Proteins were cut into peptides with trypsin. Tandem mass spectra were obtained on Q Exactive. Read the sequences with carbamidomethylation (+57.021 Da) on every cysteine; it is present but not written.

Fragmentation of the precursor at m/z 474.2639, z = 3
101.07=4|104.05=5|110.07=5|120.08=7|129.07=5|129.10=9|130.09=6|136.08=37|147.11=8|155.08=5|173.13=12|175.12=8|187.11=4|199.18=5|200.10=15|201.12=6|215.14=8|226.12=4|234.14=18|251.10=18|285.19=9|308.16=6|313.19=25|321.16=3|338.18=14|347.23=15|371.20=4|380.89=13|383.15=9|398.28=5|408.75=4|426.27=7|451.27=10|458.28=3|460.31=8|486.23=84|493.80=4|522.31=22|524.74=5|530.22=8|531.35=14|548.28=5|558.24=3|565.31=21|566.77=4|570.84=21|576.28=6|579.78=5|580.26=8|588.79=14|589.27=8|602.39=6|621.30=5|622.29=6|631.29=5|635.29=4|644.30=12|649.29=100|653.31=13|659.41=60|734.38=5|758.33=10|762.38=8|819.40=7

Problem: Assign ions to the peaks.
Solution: b5 (649.29), b4 (486.23), y7 (659.41), immonium Y (136.08), internal IGAA (313.19), y2 (234.14), internal GAA (200.10), y3 (347.23), y5 (531.35), internal IS-CO (173.13), y1-H2O (129.10), b6 (762.38), y4 (460.31), y1 (147.11), b2-NH3(2+) (120.08), b7 (819.40), y6 (602.39), y1-NH3 (130.09), internal IS (201.12), a6 (734.38), a5 (621.30), internal GA (129.07), b5-H2O (631.29), internal GA-CO (101.07), b3 (371.20)

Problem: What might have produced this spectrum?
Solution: RVDDYIGAALISK
P(correct): 0.99
Alternatives: none